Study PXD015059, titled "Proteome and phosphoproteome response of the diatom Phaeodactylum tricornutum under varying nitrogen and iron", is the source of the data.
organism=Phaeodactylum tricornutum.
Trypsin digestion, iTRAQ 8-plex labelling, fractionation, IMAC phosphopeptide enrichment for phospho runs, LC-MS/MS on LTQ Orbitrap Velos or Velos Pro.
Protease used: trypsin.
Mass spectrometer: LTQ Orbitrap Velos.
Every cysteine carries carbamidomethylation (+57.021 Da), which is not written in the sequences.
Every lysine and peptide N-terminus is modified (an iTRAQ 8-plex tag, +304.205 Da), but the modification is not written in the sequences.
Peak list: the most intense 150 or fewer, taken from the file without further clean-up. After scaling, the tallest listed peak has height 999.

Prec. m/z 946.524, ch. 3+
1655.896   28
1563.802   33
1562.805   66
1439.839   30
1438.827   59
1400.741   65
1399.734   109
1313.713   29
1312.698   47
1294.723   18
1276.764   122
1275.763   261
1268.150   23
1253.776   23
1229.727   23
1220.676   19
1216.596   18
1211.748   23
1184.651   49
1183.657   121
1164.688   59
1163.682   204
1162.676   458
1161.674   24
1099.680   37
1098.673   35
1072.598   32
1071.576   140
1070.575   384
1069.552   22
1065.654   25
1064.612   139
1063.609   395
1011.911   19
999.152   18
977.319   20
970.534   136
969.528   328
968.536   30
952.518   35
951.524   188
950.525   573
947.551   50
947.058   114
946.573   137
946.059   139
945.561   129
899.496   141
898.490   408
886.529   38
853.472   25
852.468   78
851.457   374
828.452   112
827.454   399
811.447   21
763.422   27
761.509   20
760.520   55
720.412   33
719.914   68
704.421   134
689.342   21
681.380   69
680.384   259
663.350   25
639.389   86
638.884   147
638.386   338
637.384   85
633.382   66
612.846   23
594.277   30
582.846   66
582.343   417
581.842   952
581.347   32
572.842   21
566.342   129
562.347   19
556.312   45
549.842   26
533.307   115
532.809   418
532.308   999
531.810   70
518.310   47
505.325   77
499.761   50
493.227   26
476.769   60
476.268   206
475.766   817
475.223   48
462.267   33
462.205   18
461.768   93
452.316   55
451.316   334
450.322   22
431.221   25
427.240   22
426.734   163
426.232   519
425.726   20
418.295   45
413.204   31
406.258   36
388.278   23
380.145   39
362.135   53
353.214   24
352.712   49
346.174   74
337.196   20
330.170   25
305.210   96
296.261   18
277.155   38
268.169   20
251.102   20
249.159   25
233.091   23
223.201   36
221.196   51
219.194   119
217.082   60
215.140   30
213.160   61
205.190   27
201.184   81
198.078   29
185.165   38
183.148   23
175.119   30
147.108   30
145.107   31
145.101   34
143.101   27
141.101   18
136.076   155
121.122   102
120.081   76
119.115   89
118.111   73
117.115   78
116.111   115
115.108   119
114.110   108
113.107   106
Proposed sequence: TVGAAM[Oxidation]VLVLYSEITAAFNDK (0.99)
Monoisotopic mass: 2836.5506 Da
Matched intensity: 50%
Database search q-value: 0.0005
From protein: ADP/ATP translocase (PTTT1_LOCUS19544, A0A8J9X2W8)
Residues: 283-303
Protein's organism: Phaeodactylum tricornutum
Residues the ladder does not order: none
Peak annotations:
| m/z | ion |
|---|---|
| 113.107 | reporter |
| 114.110 | reporter |
| 115.108 | reporter |
| 116.111 | reporter |
| 117.115 | reporter |
| 118.111 | reporter |
| 119.115 | reporter |
| 121.122 | reporter |
| 136.076 | immonium Y |
| 185.165 | VL-CO internal |
| 213.160 | VL internal |
| 215.140 | IT internal |
| 217.082 | SE internal |
| 233.091 | YS-H2O internal |
| 249.159 | LY-CO internal |
| 251.102 | YS internal |
| 277.155 | LY internal |
| 305.210 | intact tag |
| 362.135 | YSE-H2O internal |
| 380.145 | YSE internal |
| 406.258 | b(1) |
| 451.316 | y(1) |
| 452.316 | y(1) isotope |
| 493.227 | LYSE internal |
| 505.325 | b(2) |
| 562.347 | b(3) |
| 566.342 | y(2) |
| 633.382 | b(4) |
| 680.384 | y(3) |
| 704.421 | b(5) |
| 827.454 | y(4) |
| 828.452 | y(4) isotope |
| 851.457 | b(6) |
| 852.468 | b(6) isotope |
| 853.472 | b(6) 2nd isotope |
| 886.529 | b(7)-CH4SO |
| 898.490 | y(5) |
| 899.496 | y(5) isotope |
| 950.525 | b(7) |
| 951.524 | b(7) isotope |
| 969.528 | y(6) |
| 970.534 | y(6) isotope |
| 1063.609 | b(8) |
| 1064.612 | b(8) isotope |
| 1070.575 | y(7) |
| 1071.576 | y(7) isotope |
| 1098.673 | b(9)-CH4SO |
| 1099.680 | b(9)-CH4SO isotope |
| 1162.676 | b(9) |
| 1163.682 | b(9) isotope |
| 1164.688 | b(9) 2nd isotope |
| 1183.657 | y(8) |
| 1184.651 | y(8) isotope |
| 1275.763 | b(10) |
| 1276.764 | b(10) isotope |
| 1312.698 | y(9) |
| 1399.734 | y(10) |
| 1400.741 | y(10) isotope |
| 1438.827 | b(11) |
| 1439.839 | b(11) isotope |
| 1562.805 | y(11) |
| 1563.802 | y(11) isotope |